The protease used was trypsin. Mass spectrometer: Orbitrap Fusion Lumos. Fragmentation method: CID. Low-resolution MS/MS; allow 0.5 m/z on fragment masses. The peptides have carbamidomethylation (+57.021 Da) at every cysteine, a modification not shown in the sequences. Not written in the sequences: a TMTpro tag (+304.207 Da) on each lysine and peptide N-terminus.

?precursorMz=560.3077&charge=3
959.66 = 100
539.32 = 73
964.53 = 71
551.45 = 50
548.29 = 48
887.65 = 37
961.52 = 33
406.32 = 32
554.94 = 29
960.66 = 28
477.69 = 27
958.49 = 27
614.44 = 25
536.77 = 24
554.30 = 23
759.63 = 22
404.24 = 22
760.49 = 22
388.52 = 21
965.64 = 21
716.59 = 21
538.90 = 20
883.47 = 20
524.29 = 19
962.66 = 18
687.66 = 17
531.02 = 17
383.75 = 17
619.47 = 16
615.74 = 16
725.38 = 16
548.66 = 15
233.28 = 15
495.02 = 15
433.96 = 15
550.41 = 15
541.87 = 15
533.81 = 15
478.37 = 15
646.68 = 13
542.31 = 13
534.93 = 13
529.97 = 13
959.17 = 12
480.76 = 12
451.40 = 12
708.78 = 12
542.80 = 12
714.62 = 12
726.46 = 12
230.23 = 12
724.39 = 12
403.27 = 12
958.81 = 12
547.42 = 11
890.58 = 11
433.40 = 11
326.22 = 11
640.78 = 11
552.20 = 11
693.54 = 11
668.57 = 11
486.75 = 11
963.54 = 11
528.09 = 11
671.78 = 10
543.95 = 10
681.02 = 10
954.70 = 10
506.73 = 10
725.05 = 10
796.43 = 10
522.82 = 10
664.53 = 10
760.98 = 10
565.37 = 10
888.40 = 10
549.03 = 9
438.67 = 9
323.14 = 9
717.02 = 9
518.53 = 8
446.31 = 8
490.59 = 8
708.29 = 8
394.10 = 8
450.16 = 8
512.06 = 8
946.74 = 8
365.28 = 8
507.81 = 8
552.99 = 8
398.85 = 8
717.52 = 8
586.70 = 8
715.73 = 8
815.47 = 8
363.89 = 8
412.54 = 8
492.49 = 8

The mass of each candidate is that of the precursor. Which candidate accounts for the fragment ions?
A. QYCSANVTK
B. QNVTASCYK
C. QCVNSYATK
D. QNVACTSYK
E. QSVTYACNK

Best fit: E
b and y ion matches: 5 for A, 5 for B, 5 for C, 7 for D and 11 for E.

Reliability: fairly high, 95%
Fragment ions:
* 451.40 = y1
* 565.37 = y2
* 725.38 = y3
* 796.43 = y4
* 398.85 = y4^2
* 959.66 = y5
* 531.02 = y6^2
* 619.47 = b3
* 883.47 = b5
* 492.49 = a2
* 960.66 = y5 13C